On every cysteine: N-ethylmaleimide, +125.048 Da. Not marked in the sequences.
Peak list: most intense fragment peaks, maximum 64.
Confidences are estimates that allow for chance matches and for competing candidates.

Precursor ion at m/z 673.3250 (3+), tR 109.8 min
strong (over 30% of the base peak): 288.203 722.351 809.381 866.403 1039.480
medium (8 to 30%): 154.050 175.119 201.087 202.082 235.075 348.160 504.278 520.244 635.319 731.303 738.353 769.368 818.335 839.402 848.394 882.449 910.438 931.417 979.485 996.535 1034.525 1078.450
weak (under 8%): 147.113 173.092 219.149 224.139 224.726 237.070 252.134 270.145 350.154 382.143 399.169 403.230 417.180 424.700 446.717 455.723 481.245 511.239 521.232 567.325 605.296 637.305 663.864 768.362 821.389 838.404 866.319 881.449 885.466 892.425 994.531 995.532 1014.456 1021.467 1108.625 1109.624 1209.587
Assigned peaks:
| m/z | ion |
|---|---|
| 175.119 | y1 +R |
| 288.203 | y2 +L |
| 403.230 | y3 +D |
| 504.278 | y4 +T |
| 635.319 | y5 +M |
| 722.351 | y6 +S |
| 809.381 | y7 +S |
| 866.403 | y8 +G |
| 979.485 | y9 +L |
| 202.082 | b2 +SN |
| 637.305 | b6 |
| 738.353 | b7 +T |
| 839.402 | b8 +T |
| 910.438 | b9 +A |
| 455.723 | b9^2 |
| 1039.480 | b10 +E |
| 520.244 | b10^2 |
| 1209.587 | b12 +LG |
| 605.296 | b12^2 |
| 848.394 | y8-H2O |
| 424.700 | y8-H2O^2 |
| 481.245 | y9-H2O^2 |
| 821.389 | b8-H2O |
| 892.425 | b9-H2O |
| 446.717 | b9-H2O^2 |
| 1021.467 | b10-H2O |
| 511.239 | b10-H2O^2 |
| 882.449 | a9 |
| 173.092 | int(TA) |
| 201.087 | int(AE) |
Ranking:
#1 SNIGHQTTAELGSSMTDLR, probability 99%
Formula: C81H136N26O32S
Calculated mass: 2016.9535 Da
Precursor error: -0.1 ppm
Intensity explained: 65%
Cleavages seen: 14 of 18
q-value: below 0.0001
Taxon: Drosophila melanogaster
Observed mass: 2016.953 Da

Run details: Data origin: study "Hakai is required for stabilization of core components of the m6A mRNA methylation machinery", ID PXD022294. This sample is of Drosophila melanogaster origin. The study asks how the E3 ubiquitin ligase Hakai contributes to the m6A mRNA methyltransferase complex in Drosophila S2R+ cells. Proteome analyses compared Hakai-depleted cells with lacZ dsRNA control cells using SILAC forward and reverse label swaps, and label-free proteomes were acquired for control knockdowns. Recorded for this sample: strain: S2R+; material: cells; genotype: control knockdown (lacZ dsRNA). Digestion was done with trypsin. Fragment spectra were generated by HCD and measured on Q Exactive Plus.